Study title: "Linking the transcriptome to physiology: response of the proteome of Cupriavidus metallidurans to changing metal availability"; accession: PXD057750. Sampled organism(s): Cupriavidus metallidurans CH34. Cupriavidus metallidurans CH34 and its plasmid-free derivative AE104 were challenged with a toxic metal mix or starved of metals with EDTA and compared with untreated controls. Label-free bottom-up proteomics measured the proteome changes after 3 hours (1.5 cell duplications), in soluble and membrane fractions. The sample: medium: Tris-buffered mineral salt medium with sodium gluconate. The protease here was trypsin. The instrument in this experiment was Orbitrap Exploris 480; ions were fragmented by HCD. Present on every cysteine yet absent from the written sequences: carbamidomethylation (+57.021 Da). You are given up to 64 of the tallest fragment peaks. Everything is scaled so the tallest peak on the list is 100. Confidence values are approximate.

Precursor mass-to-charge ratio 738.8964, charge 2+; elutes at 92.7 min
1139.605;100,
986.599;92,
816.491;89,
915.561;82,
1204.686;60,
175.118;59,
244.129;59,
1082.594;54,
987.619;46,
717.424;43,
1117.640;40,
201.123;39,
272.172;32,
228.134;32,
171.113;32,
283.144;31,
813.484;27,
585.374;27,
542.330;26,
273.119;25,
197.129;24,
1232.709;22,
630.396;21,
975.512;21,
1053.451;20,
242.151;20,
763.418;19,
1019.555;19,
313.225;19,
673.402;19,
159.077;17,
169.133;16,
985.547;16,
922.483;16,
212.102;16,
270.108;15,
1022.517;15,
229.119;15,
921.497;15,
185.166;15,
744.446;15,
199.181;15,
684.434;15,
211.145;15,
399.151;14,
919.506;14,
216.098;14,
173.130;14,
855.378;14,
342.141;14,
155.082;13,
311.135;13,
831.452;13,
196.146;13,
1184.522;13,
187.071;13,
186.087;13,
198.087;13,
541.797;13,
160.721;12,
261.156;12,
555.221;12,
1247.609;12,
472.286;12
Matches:
#1 SGQSMAVVSATLGIR (99%)
PTMs: none | Calculated monoisotopic mass: 1475.7766 Da | Backbone bonds with an ion: 8 of 14 | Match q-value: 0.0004 | Source protein: OrfA protein (tnpA, Q58AB8) | Organism: Cupriavidus metallidurans | Residues whose order the peaks leave open: S1-Q3, A10-I14
Matched peaks: 986.60: y10, 816.49: y8, 915.56: y9, 175.12: y1, 717.42: y7, 1117.64: y11, 542.33: y5-NH3, 273.12: b3, 630.40: y6, 342.14: b4-H2O